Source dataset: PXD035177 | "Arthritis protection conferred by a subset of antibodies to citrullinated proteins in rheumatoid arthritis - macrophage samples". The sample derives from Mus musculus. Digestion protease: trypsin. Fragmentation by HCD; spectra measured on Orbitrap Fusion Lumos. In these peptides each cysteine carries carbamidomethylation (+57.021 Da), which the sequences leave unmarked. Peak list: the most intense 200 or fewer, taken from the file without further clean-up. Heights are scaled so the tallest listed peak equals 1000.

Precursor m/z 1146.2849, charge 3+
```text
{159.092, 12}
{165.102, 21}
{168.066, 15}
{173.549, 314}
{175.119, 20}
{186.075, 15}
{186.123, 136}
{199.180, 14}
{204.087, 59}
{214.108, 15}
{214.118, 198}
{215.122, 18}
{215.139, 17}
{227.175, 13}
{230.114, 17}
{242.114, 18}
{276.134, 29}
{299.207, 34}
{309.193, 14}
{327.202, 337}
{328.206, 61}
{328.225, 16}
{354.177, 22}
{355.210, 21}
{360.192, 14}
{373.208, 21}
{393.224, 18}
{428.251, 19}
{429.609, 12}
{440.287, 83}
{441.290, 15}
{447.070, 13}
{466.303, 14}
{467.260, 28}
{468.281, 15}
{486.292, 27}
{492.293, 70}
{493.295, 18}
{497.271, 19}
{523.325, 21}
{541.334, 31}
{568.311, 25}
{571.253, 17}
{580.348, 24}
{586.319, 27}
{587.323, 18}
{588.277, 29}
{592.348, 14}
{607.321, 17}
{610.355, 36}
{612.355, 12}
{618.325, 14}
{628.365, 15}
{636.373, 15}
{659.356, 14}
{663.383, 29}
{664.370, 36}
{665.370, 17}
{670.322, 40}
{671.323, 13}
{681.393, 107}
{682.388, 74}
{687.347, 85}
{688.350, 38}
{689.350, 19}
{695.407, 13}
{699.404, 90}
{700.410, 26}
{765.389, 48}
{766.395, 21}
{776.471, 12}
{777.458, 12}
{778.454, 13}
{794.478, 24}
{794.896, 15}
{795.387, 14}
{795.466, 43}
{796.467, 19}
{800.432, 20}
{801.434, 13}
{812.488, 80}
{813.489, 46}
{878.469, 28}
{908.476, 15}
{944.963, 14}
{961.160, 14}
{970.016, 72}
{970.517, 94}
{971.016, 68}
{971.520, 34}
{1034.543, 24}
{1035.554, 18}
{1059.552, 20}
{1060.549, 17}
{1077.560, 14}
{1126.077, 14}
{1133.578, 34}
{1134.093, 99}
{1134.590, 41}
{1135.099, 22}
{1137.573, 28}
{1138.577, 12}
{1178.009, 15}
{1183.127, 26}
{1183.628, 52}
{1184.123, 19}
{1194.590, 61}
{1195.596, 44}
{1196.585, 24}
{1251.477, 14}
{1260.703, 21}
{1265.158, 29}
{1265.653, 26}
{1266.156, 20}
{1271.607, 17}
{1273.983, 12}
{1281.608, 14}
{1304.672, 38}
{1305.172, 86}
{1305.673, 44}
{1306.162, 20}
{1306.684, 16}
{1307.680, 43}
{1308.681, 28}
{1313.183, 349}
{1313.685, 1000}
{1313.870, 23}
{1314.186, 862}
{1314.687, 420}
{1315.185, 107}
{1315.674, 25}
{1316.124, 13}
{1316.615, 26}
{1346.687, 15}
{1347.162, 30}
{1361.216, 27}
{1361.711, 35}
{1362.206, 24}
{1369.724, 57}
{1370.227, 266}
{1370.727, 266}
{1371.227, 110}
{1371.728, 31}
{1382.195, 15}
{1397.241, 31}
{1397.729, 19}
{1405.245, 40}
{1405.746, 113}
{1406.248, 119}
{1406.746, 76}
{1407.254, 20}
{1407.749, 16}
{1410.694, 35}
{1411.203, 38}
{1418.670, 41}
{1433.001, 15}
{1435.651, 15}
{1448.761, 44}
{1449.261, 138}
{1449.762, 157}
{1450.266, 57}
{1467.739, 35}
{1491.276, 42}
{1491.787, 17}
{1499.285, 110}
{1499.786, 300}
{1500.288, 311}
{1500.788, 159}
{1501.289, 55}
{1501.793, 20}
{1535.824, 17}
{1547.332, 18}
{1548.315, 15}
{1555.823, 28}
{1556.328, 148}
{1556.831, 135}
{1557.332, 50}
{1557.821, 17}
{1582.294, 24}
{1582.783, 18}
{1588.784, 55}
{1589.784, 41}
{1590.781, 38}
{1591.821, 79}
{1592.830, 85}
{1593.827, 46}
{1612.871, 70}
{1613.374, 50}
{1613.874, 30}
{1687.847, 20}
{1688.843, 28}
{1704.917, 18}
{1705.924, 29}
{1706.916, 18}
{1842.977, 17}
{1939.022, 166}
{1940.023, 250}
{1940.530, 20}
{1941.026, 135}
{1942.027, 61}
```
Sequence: NVLITSALPYVNNVPHLGNIIGCVLSADVFAR
Confidence in the match: near certain
Runners-up: -
Modified residues: only the fixed ones | Precursor error: -0.2 ppm | Explained intensity: 67% | Bond coverage: 20 of 31 | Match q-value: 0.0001 | Organism: Mus musculus | Measured neutral mass: 3435.833 Da | Residues the ladder does not order: N1-V2, P9-Y10, V11-V14, P15-H16, G18-I20, C23-V24, S26-A27, F30-A31
Matched peaks: 175.119 = y1; 186.123 = a2; 214.118 = b2; 215.122 = b2 13C; 299.207 = a3; 309.193 = b3-H2O; 327.202 = b3; 328.206 = b3 13C; 328.225 = internal LIT; 360.192 = internal PYV; 373.208 = internal ITSA; 393.224 = y3; 440.287 = b4; 441.290 = b4 13C; 492.293 = y4; 493.295 = y4 13C; 523.325 = b5-H2O; 541.334 = b5; 588.277 = internal PYVNN; 607.321 = y5; 610.355 = b6-H2O; 628.365 = b6; 681.393 = b7-H2O; 687.347 = internal PYVNNV; 688.350 = internal PYVNNV 13C; 689.350 = internal PYVNNV 13C2; 699.404 = b7; 700.410 = b7 13C; 765.389 = y7; 766.395 = y7 13C; 794.478 = b8-H2O; 795.466 = b8-NH3; 796.467 = b8-NH3 13C; 812.488 = b8; 813.489 = b8 13C; 878.469 = y8; 970.016 = y18++; 970.517 = y18++ 13C; 971.016 = y18++ 13C2; 971.520 = y18++ 13C3; 1137.573 = y10; 1138.577 = y10 13C; 1183.127 = y22++; 1183.628 = y22++ 13C; 1184.123 = y22++ 13C2; 1194.590 = y11; 1195.596 = y11 13C; 1304.672 = y24-NH3++; 1305.172 = y24-NH3++ 13C; 1305.673 = y24-NH3++ 13C2; 1307.680 = y12; 1308.681 = y12 13C; 1313.183 = y24++; 1313.685 = y24++ 13C; 1314.186 = y24++ 13C2; 1314.687 = y24++ 13C3; 1361.216 = y25-NH3++; 1361.711 = y25-NH3++ 13C; 1362.206 = y25-NH3++ 13C2; 1369.724 = y25++; 1405.245 = y26++; 1405.746 = y26++ 13C; 1406.248 = y26++ 13C2; 1406.746 = y26++ 13C3; 1448.761 = y27++; 1449.261 = y27++ 13C; 1449.762 = y27++ 13C2; 1450.266 = y27++ 13C3; 1499.285 = y28++; 1499.786 = y28++ 13C; 1500.288 = y28++ 13C2; 1500.788 = y28++ 13C3; 1555.823 = y29++; 1591.821 = y15; 1592.830 = y15 13C; 1593.827 = y15 13C2; 1704.917 = y16; 1705.924 = y16 13C; 1706.916 = y16 13C2; 1939.022 = y18; 1940.023 = y18 13C; 1941.026 = y18 13C2; 1942.027 = y18 13C3
Probable second peptide in the scan: FQSAAIGALQEASEAYLVGLFEDTNLCAIHAK [z=3] - 276.134 = b2; 355.210 = y3; 618.325 = b6; 1271.607 = y11; 1418.670 = y12; 1588.784 = y14; 1687.847 = y15